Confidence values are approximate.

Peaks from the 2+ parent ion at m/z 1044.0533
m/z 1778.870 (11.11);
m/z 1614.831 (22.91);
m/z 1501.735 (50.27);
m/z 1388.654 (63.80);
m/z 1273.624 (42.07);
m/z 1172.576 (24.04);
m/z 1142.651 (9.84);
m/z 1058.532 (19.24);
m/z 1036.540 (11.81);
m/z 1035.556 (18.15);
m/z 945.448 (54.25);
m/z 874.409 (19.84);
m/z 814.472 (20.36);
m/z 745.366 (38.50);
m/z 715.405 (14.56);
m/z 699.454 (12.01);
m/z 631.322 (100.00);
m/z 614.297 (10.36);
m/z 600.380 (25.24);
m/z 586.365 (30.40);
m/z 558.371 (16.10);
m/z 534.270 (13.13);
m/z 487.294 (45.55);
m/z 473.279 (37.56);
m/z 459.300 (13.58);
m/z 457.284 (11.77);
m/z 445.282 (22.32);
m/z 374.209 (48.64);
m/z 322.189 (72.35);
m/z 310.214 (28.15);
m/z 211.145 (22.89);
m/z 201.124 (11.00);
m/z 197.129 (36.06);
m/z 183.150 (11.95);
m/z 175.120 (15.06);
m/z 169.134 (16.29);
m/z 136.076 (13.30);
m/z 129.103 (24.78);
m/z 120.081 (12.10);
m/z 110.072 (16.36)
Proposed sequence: VPLYLLDTNIAENPPDFR, confident
Cleavages seen: 15 of 17
Taxon: Nitratidesulfovibrio vulgaris
Measured neutral mass: 2086.092 Da
Annotation:
631.322 → y5
322.189 → y2
1388.654 → y12
945.448 → y8
1501.735 → y13
374.209 → int. PLY
487.294 → int. PLYL
1273.624 → y11
745.366 → y6
473.279 → b4
197.129 → b2
586.365 → b5
310.214 → b3
600.380 → int. PLYLL
1172.576 → y10
1614.831 → y14
211.145 → int. PL
445.282 → a4
814.472 → b7
874.409 → y7
1058.532 → y9
169.134 → a2
558.371 → a5
175.120 → y1
715.405 → int. PLYLLD
136.076 → imm. Y
534.270 → y4
120.081 → imm. F
699.454 → b6
183.150 → int. PL-CO
614.297 → y5-NH3
1142.651 → b10

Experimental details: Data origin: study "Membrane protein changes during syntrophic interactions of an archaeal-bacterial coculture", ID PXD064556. The study's record names Nitratidesulfovibrio vulgaris str. Hildenborough and Methanococcus maripaludis S2. Enzyme: trypsin. Acquisition: HCD on Orbitrap Exploris 480.